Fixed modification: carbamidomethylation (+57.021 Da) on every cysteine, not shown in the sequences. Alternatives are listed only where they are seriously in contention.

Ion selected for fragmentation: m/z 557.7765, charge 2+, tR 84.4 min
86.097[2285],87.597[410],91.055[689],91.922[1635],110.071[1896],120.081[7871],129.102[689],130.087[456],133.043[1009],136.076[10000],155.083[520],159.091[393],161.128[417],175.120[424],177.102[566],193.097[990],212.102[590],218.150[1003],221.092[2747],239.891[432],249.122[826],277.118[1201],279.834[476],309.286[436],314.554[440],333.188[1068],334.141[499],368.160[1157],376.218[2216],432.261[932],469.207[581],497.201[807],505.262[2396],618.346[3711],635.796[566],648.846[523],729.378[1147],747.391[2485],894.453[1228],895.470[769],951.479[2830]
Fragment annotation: nothing assigned
Hits: no reliable match
Measured neutral mass: 1113.538 Da

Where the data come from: Enzymatic digestion was performed using trypsin. Mass spectrometer Q Exactive, fragmentation HCD.